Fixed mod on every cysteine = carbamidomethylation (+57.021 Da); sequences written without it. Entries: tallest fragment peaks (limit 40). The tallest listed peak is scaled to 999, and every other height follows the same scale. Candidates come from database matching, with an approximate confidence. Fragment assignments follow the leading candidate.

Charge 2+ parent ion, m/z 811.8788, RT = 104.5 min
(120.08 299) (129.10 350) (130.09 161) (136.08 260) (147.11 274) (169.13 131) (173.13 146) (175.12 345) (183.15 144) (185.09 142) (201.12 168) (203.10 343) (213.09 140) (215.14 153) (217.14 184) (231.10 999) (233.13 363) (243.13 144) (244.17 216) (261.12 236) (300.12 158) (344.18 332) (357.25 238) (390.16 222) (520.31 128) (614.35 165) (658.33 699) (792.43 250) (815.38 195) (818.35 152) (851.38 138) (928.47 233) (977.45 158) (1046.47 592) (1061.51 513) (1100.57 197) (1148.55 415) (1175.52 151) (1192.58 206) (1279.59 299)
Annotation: {"147.11": "y1 +K", "244.17": "y2 +P", "851.38": "y7", "1061.51": "y9 +PL", "1148.55": "y10 +S", "1279.59": "y11 +M", "231.10": "b2 +TE", "344.18": "b3 +I", "129.10": "y1-H2O", "130.09": "y1-NH3", "213.09": "b2-H2O", "203.10": "a2", "185.09": "int(SP)", "215.14": "int(EI-CO)", "243.13": "int(EI)", "136.08": "imm(Y)"}
Candidates:
#1 TEIMSPLYQ(+0.98)DEAPK (prob. 0.99)
Modifications: deamidation on Q9; Formula: C71H111N15O26S; Calculated mass: 1621.7545 Da; Share of listed intensity explained: 46%; Protein match: pre-rRNA 2'-O-ribose RNA methyltransferase FTSJ3 (FTSJ3, Q8IY81); Measured neutral mass: 1621.743 Da; Order not fixed by the main ion series: T1-E2, P6-L7, Y8-A12

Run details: The specimen is from Homo sapiens. Recorded for this sample: run type: fraction series; strain: HEK293; material: cells; dose: 250 µg peptide; fraction: 02. Cleavage enzyme: trypsin. The technique used to fragment the peptides was HCD.